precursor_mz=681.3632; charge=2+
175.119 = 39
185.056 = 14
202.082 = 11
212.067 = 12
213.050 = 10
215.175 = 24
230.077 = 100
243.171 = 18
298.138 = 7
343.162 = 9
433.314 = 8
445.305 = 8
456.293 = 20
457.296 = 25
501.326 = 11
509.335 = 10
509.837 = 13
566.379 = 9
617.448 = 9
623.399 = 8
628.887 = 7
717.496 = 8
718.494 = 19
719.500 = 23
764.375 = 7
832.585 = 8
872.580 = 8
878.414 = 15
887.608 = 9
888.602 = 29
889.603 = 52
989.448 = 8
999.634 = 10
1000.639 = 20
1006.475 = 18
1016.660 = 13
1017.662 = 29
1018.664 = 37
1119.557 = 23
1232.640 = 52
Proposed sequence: [+28.0313]-TLIQNC[+57.0215]GASTIR - strong, 90%
PTMs: dimethylation on the N-terminus and carbamidomethylation on C6; Elemental formula: C56H100N18O19S; Calculated monoisotopic mass: 1360.7133 Da; Source protein: T-complex protein 1 subunit gamma (Cct3, P80318); Residues: 450-461; Observed mass: 1360.712 Da
Assigned peaks: 175.119 y(1); 215.175 a(2); 243.171 b(2); 764.375 y(7); 878.414 y(8); 989.448 y(9)-NH3; 1006.475 y(9); 1119.557 y(10); 1232.640 y(11)

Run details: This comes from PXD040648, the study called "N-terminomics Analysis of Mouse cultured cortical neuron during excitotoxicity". The sample derives from Mus musculus. Conditions of this sample: strain: C57BL/6; material: primary cortical neurons (embryonic, 7 days in vitro); medium: neurobasal medium with B27; extract: N-terminal peptide enrichment (TAILS); fraction: fraction 1. Proteins were subjected to digestion with trypsin. Fragment spectra were generated by HCD and measured on LTQ Orbitrap.